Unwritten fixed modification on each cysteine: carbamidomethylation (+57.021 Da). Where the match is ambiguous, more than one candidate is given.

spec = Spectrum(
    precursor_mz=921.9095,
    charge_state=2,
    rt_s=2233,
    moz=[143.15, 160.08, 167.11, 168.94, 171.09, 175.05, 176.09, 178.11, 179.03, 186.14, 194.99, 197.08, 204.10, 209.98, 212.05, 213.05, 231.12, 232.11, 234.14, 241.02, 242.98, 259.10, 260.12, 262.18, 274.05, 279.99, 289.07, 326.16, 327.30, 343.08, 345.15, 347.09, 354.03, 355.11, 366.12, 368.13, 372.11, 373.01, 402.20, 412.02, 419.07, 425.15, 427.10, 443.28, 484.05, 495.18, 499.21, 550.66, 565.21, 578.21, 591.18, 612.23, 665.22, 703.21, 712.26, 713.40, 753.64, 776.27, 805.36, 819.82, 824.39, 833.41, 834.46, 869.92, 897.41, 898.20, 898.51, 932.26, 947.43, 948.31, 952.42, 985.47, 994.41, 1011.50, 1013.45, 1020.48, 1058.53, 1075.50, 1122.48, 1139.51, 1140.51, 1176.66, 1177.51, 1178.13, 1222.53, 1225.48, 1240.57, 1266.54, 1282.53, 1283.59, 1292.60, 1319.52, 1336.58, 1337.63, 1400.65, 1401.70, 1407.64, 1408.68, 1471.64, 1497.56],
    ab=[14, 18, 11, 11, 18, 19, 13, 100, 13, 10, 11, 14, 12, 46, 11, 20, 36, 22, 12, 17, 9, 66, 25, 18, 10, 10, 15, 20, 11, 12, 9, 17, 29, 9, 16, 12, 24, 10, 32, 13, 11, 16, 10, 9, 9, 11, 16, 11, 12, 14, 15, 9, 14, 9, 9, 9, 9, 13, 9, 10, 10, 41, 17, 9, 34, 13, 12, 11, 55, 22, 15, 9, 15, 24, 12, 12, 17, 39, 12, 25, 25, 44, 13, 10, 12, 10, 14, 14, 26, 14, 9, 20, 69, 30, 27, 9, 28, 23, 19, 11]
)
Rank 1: EEIACTQNGQM(ox)YLNR (prob. 99%)
Precursor mass error: +0.4 ppm; Intensity explained: 24%; Bond coverage: 12 of 14; Cleavage: one end was not made by the enzyme; Residues the ladder does not order: G9-Q10
Assignments: y1 (175.05), a2 (231.12), b2-H2O (241.02), b2 (259.10), y2 (289.07), b3 (372.11), y3 (402.20), b4-H2O (425.15), b4 (443.28), y4 (565.21), y5 (712.26), y7 (897.41), b9-H2O (985.47), y8-NH3 (994.41), y8 (1011.50), y9-NH3 (1122.48), y9 (1139.51), y10-H2O (1222.53), y10 (1240.57), y11 (1400.65), y11 iso1 (1401.70), y12 (1471.64)

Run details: Cleaved with trypsin. The experiment used HCD for fragmentation. MS2 resolution: low (0.5 m/z tolerance).